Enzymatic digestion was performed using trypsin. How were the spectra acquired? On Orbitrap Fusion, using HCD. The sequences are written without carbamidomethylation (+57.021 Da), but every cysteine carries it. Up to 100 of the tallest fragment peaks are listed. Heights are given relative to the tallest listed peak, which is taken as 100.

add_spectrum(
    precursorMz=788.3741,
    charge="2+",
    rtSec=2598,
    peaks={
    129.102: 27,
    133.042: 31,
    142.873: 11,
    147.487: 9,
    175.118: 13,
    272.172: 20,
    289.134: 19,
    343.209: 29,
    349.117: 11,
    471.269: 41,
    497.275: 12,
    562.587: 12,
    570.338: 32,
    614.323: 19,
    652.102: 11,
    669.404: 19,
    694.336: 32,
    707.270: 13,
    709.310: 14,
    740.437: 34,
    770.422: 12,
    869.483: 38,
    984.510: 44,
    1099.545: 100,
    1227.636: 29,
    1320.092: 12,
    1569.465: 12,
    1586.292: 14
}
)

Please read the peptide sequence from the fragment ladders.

A precursor at m/z 788.3741 with charge 2+ means a neutral mass of 1574.734 Da.

The y-ion series, read from the C-terminus, with a start of 19.018 (water plus a proton):
y1 175.118: +156.100 = R
y2 272.172: +97.054 = P
y3 343.209: +71.037 = A
y4 471.269: +128.060 = Q
y5 570.338: +99.069 = V
y6 669.404: +99.066 = V
y7 740.437: +71.033 = A
y8 869.483: +129.046 = E
y9 984.510: +115.027 = D
y10 1099.545: +115.035 = D
y11 1227.636: +128.091 = K
Last y ion to whole peptide (MH+): 348.10 = an unresolved gap

With a proton (1.007) as the starting point, the b ladder from the N-terminus reads:
b 349.117: +348.110 = an unresolved gap
b 707.270: +358.153 = an unresolved gap

These singly charged ions give only part of the sequence: (348.110 Da)KDDEAVVQAPR.

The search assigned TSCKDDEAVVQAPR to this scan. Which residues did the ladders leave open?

- TSC[Carbamidomethyl]: calculated 348.110, observed 348.110
Its calculated mass is 1574.736 Da, and the precursor gives 1574.734.

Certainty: 99%
Explained peaks: 133.042 -> imm(C(cam)), 175.118 -> y1, 272.172 -> y2, 289.134 -> int(CK), 343.209 -> y3, 349.117 -> b3, 471.269 -> y4, 570.338 -> y5, 614.323 -> y11^2+, 669.404 -> y6, 694.336 -> y12^2+, 707.270 -> b6, 740.437 -> y7, 869.483 -> y8, 984.510 -> y9, 1099.545 -> y10, 1227.636 -> y11